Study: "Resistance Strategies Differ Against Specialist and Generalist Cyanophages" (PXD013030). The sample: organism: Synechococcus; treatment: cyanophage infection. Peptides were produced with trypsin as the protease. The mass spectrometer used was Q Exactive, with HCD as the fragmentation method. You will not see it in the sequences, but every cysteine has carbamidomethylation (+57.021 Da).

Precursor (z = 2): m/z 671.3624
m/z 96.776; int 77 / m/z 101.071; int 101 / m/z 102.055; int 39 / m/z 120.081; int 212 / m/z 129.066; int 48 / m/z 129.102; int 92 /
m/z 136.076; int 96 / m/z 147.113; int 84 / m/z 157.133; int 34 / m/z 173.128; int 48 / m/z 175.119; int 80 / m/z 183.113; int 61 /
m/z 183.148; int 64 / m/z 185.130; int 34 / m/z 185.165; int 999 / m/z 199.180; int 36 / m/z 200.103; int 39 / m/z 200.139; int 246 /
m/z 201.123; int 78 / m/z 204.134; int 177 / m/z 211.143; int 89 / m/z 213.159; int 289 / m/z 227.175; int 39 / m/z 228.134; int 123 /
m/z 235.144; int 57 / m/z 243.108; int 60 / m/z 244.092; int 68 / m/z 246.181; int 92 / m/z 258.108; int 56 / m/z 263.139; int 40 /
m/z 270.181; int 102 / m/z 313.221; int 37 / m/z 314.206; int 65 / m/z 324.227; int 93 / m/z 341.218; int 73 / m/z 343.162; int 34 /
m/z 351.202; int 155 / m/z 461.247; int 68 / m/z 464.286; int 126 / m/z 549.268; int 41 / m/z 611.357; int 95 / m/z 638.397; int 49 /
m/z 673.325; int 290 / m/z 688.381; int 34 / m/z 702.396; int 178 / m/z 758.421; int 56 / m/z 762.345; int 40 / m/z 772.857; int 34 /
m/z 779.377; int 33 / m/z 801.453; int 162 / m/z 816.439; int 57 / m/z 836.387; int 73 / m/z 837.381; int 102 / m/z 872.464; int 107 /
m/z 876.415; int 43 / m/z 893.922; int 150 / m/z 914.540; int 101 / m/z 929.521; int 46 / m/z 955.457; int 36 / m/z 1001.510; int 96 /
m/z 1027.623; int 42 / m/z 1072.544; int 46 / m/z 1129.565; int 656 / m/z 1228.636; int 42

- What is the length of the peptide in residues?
  12 amino acid residues.

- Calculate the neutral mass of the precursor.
  In daltons, 1340.710, from (m/z − 1.00728) × 2.

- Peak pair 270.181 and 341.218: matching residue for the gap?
  The match is alanine (A): gap 71.037, residue mass 71.037.

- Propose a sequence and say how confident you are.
  LVGAENFFLFGK
P(correct): 99%

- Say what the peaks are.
  a2: 185.17
y10: 1129.57
b2: 213.16
imm F: 120.08
y2: 204.13
y3: 351.20
y4: 464.29
internal VGA: 228.13
y7: 872.46
b3: 270.18
internal GA-28: 101.07
y8: 1001.51
y5: 611.36
y1-18: 129.10
y1: 147.11
b4: 341.22
internal EN: 244.09
y6: 758.42
internal GAE: 258.11
internal GA: 129.07
y9: 1072.54
y11: 1228.64
imm E: 102.06
a4: 313.22

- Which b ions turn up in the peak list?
  b2, b3 and b4.

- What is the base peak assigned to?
  Peak m/z 185.165 -> a2: the first 2 residues (LV), charge 1+, minus CO.

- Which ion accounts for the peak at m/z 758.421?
  Peak at m/z 758.421, assigned y6: the last 6 residues (FFLFGK), charge 1+.

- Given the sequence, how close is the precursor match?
  The calculated m/z comes out at 671.3637, for an error of -2.0 ppm.